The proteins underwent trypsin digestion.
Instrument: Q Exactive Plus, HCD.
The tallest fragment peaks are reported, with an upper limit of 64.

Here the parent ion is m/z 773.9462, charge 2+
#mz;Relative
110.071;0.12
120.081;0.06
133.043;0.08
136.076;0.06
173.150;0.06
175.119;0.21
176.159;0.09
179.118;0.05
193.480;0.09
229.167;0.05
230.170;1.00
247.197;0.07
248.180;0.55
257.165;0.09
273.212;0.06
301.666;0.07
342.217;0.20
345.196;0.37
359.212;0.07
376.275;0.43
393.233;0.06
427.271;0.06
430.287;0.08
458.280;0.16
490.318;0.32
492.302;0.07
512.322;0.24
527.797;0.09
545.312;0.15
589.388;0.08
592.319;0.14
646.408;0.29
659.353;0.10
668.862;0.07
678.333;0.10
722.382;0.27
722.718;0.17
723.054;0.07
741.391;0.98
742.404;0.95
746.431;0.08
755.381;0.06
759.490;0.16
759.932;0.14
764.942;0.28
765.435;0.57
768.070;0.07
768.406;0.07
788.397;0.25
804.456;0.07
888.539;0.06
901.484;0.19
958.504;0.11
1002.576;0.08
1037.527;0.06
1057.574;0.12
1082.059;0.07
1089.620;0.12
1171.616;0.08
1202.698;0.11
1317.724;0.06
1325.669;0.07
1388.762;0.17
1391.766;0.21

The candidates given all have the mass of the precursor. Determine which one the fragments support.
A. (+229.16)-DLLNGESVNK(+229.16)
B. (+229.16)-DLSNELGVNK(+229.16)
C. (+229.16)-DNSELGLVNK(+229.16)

B: (+229.16)-DLSNELGVNK(+229.16). Matching the b and y ions to the spectrum gives 11 for A, 18 for B and 10 for C.

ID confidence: 0.99
Peak labels: 376.275 = y1 +K(+229.16), 490.318 = y2 +N, 589.388 = y3 +V, 646.408 = y4 +G, 759.490 = y5 +L, 888.539 = y6 +E, 1002.576 = y7 +N, 1089.620 = y8 +S, 1202.698 = y9 +L, 345.196 = b1 +(+229.16)-D, 458.280 = b2 +L, 545.312 = b3 +S, 659.353 = b4 +N, 788.397 = b5 +E, 901.484 = b6 +L, 958.504 = b7 +G, 1057.574 = b8 +V, 1171.616 = b9 +N, 430.287 = a2, 764.942 = precursor-H2O++, 765.435 = precursor-NH3++, 230.170 = tag ion